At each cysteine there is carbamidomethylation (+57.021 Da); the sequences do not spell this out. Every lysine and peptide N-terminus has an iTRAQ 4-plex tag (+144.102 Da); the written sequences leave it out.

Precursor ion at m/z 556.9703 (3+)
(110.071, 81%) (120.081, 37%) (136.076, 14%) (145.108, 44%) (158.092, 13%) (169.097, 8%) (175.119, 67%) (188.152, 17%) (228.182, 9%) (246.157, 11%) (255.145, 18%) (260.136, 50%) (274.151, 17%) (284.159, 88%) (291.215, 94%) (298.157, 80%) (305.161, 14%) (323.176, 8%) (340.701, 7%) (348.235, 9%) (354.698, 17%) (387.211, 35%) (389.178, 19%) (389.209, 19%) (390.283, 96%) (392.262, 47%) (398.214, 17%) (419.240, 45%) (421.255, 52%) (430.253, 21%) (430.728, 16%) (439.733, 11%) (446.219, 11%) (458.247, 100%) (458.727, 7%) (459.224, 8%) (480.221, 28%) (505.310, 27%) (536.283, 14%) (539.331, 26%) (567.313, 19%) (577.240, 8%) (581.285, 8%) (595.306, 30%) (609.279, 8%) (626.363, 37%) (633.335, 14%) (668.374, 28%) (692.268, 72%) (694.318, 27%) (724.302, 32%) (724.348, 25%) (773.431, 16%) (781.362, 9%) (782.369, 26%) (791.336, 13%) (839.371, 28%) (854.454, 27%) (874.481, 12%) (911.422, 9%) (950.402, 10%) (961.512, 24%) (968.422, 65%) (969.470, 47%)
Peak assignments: imm(H) = 110.071, imm(F) = 120.081, intact tag = 145.108, y1 = 291.215, b5 2+ = 298.157, b6 2+ = 354.698, b3 = 387.211, b7-H2O 2+ = 389.209, y2 = 392.262, b7 2+ = 398.214, a4 = 430.253, b8-H2O 2+ = 439.733, b4 = 458.247, y3 = 539.331, a5 = 567.313, b5 = 595.306, y4 = 626.363, y10-NH3 2+ = 633.335, y5 = 773.431, y6 = 874.481, y7 = 961.512
Leading candidate: GANAHLSTFSFTK
Estimated probability: 0.99
Mods: only the fixed ones
Explained intensity: 41%
Bonds covered: 10 of 12
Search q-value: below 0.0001
Source protein: Extended synaptotagmin-2 (Esyt2, Q3TZZ7)
Protein positions: 151-163
Taxon: Mus musculus
Precursor neutral mass: 1667.889 Da

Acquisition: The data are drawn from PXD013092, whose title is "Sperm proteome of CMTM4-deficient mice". Source organism: Mus musculus. Experimental condition: material: sperm; itraq mix: Cmtm4 knockout and wild type. Proteolysis: trypsin. The measurements were made on Q Exactive.